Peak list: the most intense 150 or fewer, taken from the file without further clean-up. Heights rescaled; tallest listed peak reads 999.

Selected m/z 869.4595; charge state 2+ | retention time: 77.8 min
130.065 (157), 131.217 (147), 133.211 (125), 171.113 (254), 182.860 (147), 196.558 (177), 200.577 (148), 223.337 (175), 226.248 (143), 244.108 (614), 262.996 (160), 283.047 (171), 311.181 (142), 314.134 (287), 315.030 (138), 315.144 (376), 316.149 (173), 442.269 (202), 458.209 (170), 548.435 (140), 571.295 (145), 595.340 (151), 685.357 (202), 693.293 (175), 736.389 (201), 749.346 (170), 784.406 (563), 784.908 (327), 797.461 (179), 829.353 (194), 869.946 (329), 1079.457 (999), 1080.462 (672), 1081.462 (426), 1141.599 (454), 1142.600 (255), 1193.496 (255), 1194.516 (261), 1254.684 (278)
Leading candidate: GLPTDITNESHLTAIR
ID confidence: very likely, 90%
PTMs: none; Molecular formula: C74H124N22O26; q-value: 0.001
What each peak is:
- b2, 171.113
- int PTD, 314.134
- y10²⁺, 571.295
- y12²⁺, 685.357
- y14²⁺, 784.406
- y14²⁺+i, 784.908
- y7, 797.461
- y10, 1141.599
- y10+i, 1142.600
- y11, 1254.684

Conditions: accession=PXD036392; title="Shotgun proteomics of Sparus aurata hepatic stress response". Taxon: Sparus aurata. Experimental condition: material: liver; trial: overcrowding; time: 54 days. The enzyme used for digestion was trypsin. The instrument in this experiment was Q Exactive.